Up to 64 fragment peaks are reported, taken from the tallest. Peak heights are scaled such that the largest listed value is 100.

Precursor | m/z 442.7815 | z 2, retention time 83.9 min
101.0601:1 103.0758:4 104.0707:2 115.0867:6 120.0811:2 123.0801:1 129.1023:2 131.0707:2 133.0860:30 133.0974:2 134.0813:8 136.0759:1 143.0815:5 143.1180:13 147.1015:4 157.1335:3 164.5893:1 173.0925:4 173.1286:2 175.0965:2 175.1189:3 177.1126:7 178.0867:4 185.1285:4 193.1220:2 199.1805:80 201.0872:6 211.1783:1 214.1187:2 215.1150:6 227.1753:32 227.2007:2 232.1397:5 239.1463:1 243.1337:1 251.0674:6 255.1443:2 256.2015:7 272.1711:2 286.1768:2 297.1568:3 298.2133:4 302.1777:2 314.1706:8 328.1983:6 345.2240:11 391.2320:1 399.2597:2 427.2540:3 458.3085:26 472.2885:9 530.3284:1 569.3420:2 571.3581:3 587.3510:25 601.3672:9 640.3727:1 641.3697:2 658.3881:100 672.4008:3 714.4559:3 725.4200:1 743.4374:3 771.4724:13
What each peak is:
| m/z | ion |
|---|---|
| 175.1189 | y1 |
| 232.1397 | y2 |
| 345.2240 | y3 |
| 458.3085 | y4 |
| 658.3881 | y6 |
| 771.4724 | y7 |
| 227.1753 | b2 |
| 427.2540 | b4 |
| 215.1150 | y2-NH3 |
| 328.1983 | y3-NH3 |
| 640.3727 | y6-H2O |
| 199.1805 | a2 |
| 399.2597 | a4 |
| 173.0925 | P(+15.99)S-CO internal |
| 201.0872 | P(+15.99)S internal |
| 314.1706 | LP(+15.99)S internal |
Peptide matches:
  LLP(+15.99)SLIGR	0.75
Precursor neutral mass: 883.548 Da

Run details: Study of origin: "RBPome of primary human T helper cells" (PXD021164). Species sampled: Homo sapiens. The sample: material: CD4+ T helper cells (TH0 culture); treatment: UV crosslinking; extract: oligo-dT RNA interactome capture eluate, RNase treated. The peptides result from digestion with trypsin. Peptides were fragmented with HCD and the spectra were recorded on Q Exactive HF.